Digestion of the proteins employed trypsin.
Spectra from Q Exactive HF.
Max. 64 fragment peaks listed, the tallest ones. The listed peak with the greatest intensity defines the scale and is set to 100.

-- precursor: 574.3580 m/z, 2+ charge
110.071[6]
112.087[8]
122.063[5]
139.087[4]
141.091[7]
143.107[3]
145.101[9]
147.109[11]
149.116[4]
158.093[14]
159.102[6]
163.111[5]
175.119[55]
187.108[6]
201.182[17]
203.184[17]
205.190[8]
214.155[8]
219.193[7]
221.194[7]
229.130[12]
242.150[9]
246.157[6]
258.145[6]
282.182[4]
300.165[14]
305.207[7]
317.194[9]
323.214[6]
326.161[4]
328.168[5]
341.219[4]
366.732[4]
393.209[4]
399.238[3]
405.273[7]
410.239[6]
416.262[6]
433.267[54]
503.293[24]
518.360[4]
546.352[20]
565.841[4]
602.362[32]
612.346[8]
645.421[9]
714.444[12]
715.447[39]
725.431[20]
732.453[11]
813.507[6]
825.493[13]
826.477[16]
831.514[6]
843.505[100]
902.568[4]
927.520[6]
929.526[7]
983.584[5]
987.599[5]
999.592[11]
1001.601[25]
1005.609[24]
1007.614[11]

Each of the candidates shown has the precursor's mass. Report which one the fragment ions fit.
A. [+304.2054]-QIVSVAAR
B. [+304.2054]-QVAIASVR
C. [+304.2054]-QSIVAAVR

Select A ([+304.2054]-QIVSVAAR).

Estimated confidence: 0.99
What each peak is:
m/z 112.087: imm. R-NH3
m/z 158.093: y1-NH3+
m/z 175.119: y1+
m/z 187.108: internal VS
m/z 229.130: y2-NH3+
m/z 242.150: internal VAA
m/z 246.157: y2+
m/z 258.145: internal SVA
m/z 300.165: y3-NH3+
m/z 317.194: y3+
m/z 399.238: y4-NH3+
m/z 405.273: a1+
m/z 416.262: y4+
m/z 433.267: b1+
m/z 503.293: y5+
m/z 518.360: a2+
m/z 546.352: b2+
m/z 565.841: precursor-NH3++
m/z 602.362: y6+
m/z 645.421: b3+
m/z 714.444: b4-H2O+
m/z 715.447: y7+
m/z 732.453: b4+
m/z 813.507: b5-H2O+
m/z 831.514: b5+
m/z 902.568: b6+